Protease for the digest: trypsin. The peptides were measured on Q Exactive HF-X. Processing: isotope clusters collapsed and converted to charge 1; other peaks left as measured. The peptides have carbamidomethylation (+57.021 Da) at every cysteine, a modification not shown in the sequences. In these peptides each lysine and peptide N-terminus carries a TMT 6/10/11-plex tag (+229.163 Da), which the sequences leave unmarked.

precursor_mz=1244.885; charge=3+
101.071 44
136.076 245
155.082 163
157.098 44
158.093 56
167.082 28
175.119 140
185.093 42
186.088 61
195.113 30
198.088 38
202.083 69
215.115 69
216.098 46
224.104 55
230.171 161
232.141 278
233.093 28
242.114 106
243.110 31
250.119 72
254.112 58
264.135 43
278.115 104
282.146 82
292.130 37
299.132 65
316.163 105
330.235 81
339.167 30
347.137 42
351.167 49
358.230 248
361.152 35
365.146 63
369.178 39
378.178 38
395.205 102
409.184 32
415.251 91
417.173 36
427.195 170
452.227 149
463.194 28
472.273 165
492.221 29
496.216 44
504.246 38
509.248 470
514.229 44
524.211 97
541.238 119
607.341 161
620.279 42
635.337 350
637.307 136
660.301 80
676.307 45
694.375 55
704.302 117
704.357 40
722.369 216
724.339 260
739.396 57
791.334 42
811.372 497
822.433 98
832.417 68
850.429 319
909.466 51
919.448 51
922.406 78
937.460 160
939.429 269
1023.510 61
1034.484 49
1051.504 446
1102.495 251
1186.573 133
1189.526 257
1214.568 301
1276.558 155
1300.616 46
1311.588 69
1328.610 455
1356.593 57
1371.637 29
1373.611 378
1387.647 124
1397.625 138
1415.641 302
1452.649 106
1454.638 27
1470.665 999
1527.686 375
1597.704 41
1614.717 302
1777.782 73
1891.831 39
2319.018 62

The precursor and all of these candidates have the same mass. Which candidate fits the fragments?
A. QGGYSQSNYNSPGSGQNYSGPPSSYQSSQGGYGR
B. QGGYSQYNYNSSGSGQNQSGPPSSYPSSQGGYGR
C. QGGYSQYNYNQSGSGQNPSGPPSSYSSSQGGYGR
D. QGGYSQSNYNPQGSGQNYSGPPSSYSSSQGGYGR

Chosen: A (QGGYSQSNYNSPGSGQNYSGPPSSYQSSQGGYGR).

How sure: 0.99
Fragment matches:
101.071,immonium Q
136.076,immonium Y
155.082,internal PG
157.098,internal SP-CO
158.093,y1-NH3
167.082,internal SP-H2O
175.119,y1
185.093,internal SP
186.088,internal GQ
195.113,internal PP
198.088,internal SQ-H2O
202.083,internal SN
215.115,y2-NH3
216.098,internal SQ
224.104,internal SPG-H2O
230.171,intact tag
232.141,y2
242.114,internal SPG
243.110,internal QN
250.119,internal NY-CO
264.135,internal YQ-CO
278.115,internal NY
282.146,internal PPS
292.130,internal YQ
330.235,a1
339.167,internal SGPP
347.137,internal SNY-H2O
358.230,b1
365.146,internal SNY
369.178,internal PPSS
378.178,y3-NH3
395.205,y3
415.251,b2
417.173,internal SQSN
427.195,internal PGSGQ
452.227,y4
463.194,internal GQNY
472.273,b3
492.221,y5-NH3
509.248,y5
541.238,internal PGSGQN
607.341,a4
620.279,y6-NH3
635.337,b4
637.307,y6
660.301,internal PPSSYQ
694.375,a5
704.357,b5-H2O
722.369,b5
724.339,y7
811.372,y8
822.433,a6
832.417,b6-H2O
850.429,b6
909.466,a7
919.448,b7-H2O
922.406,y9-NH3
937.460,b7
939.429,y9
1023.510,a8
1034.484,b8-NH3
1051.504,b8
1102.495,y10
1186.573,a9
1189.526,y11
1214.568,b9
1276.558,y12
1300.616,a10
1311.588,b10-NH3
1328.610,b10
1356.593,y13-NH3
1373.611,y13
1387.647,a11
1397.625,b11-H2O
1415.641,b11
1452.649,y14-H2O
1470.665,y14
1527.686,y15
1597.704,y16-NH3
1614.717,y16
1777.782,y17
1891.831,y18